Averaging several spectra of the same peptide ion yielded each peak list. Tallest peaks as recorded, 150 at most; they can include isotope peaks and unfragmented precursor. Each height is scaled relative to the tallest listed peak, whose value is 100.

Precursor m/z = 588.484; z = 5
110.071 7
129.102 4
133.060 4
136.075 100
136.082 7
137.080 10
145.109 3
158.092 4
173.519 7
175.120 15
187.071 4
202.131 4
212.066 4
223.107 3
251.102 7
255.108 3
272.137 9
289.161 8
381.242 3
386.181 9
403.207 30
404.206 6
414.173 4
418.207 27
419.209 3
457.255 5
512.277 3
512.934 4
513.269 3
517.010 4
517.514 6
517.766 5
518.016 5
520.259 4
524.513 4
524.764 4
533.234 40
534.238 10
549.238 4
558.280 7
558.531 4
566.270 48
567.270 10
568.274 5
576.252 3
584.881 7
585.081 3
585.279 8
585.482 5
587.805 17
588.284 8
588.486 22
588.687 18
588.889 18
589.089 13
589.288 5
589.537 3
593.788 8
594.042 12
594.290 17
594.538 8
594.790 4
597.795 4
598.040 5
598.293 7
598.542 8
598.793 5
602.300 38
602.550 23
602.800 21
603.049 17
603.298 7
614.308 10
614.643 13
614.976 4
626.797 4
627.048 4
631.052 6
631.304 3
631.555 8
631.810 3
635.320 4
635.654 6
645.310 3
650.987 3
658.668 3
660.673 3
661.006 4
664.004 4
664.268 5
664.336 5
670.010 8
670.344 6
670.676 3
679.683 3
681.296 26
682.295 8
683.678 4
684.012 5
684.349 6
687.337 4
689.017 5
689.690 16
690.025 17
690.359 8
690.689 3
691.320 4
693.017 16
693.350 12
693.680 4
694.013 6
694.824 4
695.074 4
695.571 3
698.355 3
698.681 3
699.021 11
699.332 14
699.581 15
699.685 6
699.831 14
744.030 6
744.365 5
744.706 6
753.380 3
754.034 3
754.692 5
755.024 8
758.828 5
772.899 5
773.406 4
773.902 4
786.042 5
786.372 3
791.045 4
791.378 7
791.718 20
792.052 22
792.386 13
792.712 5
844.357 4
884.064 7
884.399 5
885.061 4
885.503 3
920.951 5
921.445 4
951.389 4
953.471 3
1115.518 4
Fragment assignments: 136.075 (immonium Y), 137.080 (immonium Y M+1), 145.109 (cleaved tag), 158.092 (y1-NH3), 175.120 (y1), 202.131 (b1), 223.107 (internal-SY-CO), 251.102 (internal-SY), 272.137 (y2-NH3), 289.161 (y2), 386.181 (y3-NH3), 403.207 (y3), 404.206 (y3 M+1), 414.173 (y6-NH3++), 418.207 (b3), 419.209 (b3 M+1), 512.934 (b10+++), 513.269 (b10+++ M+1), 533.234 (b4), 534.238 (b4 M+1), 549.238 (y14+++), 566.270 (y4), 567.270 (y4 M+1), 568.274 (y4 M+2), 584.881 (parent-H2O^5), 585.081 (parent-NH3^5), 585.279 (parent-NH3^5 M+1), 585.482 (parent-NH3^5 M+2), 588.486 (parent^5), 588.687 (parent^5 M+1), 588.889 (parent^5 M+2), 589.089 (parent^5 M+3), 664.268 (y5-NH3), 670.010 (b15+++), 670.344 (b15+++ M+1), 670.676 (b15+++ M+2), 681.296 (y5), 682.295 (y5 M+1), 699.021 (b16+++), 753.380 (b17+++), 758.828 (y13++), 791.718 (b18+++), 792.052 (b18+++ M+1), 792.386 (b18+++ M+2), 792.712 (b18+++ M+3), 844.357 (y6)
Best match: [iTRAQ4plex]-GTDDSK[iTRAQ4plex]K[iTRAQ4plex]EENNRGGSSYDYNNR [99%]
Chemical formula: C111[13C]9H188N37[15N]3O46; Explained intensity: 47%; Residues whose order the peaks leave open: T2-D3, S5-E8, N11-S15

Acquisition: Species of origin: Plasmodium falciparum. Dissociation method: HCD.